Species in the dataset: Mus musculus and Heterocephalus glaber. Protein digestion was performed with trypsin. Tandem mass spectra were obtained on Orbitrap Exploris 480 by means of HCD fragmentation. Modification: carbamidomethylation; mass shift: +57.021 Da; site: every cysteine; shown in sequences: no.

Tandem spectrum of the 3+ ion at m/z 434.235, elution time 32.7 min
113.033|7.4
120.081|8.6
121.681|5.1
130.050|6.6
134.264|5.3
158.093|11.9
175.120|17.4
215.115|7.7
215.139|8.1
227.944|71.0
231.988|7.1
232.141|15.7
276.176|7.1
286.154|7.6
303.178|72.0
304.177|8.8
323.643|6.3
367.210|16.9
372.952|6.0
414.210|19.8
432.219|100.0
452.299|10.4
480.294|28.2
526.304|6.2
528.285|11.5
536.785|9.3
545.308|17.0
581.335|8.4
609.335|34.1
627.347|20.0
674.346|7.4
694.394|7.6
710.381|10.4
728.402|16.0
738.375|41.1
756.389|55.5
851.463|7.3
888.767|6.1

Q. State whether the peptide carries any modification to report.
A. No, nothing to report.

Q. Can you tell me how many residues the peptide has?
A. 11 residues long.

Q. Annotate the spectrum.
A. 175.120 -> y1 +R | 232.141 -> y2 +G | 303.178 -> y3 +A | 432.219 -> y4 +E | 545.308 -> y5 +L | 674.346 -> y6 +E | 536.785 -> y9(2+) +RLE | 627.347 -> b5 | 756.389 -> b6 +E | 158.093 -> y1-NH3 | 215.115 -> y2-NH3 | 286.154 -> y3-NH3 | 414.210 -> y4-H2O | 367.210 -> b3-H2O | 480.294 -> b4-H2O | 609.335 -> b5-H2O | 738.375 -> b6-H2O | 851.463 -> b7-H2O

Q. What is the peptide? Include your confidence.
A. EVRLEELEAGR (prob. 0.99)